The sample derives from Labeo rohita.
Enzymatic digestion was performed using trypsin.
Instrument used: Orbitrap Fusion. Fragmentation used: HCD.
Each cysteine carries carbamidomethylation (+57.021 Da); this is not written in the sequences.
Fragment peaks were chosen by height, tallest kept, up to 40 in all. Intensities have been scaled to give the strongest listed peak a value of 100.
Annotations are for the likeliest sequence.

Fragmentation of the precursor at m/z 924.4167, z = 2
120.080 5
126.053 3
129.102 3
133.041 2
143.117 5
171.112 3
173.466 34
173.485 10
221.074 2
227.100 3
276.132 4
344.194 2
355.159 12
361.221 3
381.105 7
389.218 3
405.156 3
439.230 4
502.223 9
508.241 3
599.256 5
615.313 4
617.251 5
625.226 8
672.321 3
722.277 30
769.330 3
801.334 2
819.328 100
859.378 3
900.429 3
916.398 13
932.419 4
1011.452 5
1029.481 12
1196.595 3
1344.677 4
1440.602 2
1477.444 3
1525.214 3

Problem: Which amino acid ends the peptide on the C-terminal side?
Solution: D, aspartate.

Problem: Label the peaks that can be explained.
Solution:
ion	m/z
y2	221.074
y3	381.105
y5	625.226
y6	722.277
y7	819.328
y8	932.419
b2	171.112
b7	769.330
b8	916.398
b9	1029.481
a2	143.117
internal PE	227.100
internal QF	276.132
internal PEQ	355.159
internal QFI	389.218
internal PFC	405.156
internal PPPF	439.230
internal PEQF	502.223
internal PPPFC	599.256
internal PEQFI	615.313
imm(F)	120.080
imm(C(cam))	133.041

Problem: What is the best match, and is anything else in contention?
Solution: GIEDPEQFIPPPFCSD (confidence 0.99)

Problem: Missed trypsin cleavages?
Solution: No site was missed.

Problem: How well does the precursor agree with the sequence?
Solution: The calculated m/z comes out at 924.4115, for an error of +5.7 ppm.